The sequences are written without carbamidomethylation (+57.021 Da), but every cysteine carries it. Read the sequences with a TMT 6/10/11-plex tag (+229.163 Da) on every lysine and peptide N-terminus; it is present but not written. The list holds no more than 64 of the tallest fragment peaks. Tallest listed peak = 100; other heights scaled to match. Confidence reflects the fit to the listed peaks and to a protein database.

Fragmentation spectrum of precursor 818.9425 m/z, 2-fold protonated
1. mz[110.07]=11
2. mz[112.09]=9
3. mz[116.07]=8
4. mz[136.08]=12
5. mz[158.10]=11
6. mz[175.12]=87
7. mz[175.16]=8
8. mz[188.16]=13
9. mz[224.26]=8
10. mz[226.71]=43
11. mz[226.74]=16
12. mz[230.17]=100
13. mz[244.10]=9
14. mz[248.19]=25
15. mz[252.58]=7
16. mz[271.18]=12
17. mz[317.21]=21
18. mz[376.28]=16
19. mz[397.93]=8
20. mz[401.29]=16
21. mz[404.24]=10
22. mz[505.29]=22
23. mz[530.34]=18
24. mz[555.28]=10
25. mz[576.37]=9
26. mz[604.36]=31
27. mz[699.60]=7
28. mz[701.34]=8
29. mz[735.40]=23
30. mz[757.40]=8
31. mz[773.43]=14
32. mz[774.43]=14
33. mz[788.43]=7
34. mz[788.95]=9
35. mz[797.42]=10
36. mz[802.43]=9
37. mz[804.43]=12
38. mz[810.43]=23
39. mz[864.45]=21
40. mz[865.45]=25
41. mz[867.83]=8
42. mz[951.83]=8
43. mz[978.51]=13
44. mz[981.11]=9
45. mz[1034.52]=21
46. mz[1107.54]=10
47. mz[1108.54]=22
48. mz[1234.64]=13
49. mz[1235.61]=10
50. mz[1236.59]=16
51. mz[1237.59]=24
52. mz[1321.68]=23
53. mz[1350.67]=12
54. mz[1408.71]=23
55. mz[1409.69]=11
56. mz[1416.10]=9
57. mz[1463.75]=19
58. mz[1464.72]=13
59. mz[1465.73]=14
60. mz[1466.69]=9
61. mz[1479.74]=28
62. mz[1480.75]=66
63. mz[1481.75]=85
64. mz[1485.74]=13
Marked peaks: 175.12 y1 +R, 401.29 y3 +IL, 530.34 y4 +E, 773.43 y6 +NE, 317.21 b1 +S, 404.24 b2 +S, 505.29 b3 +T, 604.36 b4 +V, 735.40 b5 +M, 864.45 b6 +E, 1107.54 b8 +NE, 1236.59 b9 +E, 158.10 y1-NH3, 271.18 y2-NH3, 576.37 a4, 810.43 precursor-NH3++, 112.09 imm R-NH3, 230.17 intact tag, 1237.59 b9 iso1
Shortlist:
1. SSTVMENEEILR (0.99)
Elemental formula: C65[13C]4H118N17[15N]O25S
Calculated mass: 1635.8341 Da
Precursor mass error: +22.2 ppm
Intensity explained: 40%
Cleavages seen: 9 of 11
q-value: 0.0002
Stretches of unproven order: N7-E8

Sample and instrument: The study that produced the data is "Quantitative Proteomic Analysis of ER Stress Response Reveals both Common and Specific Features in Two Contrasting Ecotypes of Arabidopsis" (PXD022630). organism=Arabidopsis thaliana. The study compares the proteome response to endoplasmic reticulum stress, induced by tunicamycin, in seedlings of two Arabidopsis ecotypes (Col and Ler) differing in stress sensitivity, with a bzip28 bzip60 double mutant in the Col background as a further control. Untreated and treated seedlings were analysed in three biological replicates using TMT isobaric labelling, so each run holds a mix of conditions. Sample details: material: whole seedlings. Protease used: trypsin. Acquisition details: instrument Q Exactive, fragmentation HCD.